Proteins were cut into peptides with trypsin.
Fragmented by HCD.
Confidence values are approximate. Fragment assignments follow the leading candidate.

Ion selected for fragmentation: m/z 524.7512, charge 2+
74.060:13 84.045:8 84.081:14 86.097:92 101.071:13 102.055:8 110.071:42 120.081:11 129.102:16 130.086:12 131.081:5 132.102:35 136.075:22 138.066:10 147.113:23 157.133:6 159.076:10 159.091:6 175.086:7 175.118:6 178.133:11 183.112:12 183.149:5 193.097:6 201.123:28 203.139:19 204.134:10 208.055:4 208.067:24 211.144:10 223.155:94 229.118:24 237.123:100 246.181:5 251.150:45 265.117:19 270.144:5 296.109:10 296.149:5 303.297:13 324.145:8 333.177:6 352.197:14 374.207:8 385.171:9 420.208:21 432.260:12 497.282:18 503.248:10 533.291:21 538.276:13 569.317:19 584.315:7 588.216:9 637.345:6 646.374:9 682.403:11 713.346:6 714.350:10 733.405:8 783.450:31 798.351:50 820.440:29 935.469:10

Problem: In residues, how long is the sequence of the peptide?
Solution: 8 residues.

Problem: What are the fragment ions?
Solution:
147.113  y1
296.109  y2
588.216  y4
798.351  y6
251.150  b2
129.102  y1-H2O
130.086  y1-NH3
223.155  a2
374.207  internal PLY
503.248  internal PLYE
84.045  immonium E-H2O
84.081  immonium K-NH3
86.097  immonium L/I
102.055  immonium E
110.071  immonium H
136.075  immonium Y

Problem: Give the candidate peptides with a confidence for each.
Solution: {"HIPLYEC(mmts)K": 0.98}

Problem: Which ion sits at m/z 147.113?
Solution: Ion: y1. m/z: 147.113. Corresponds to the last residue (K), charge 1+.

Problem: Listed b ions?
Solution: b2.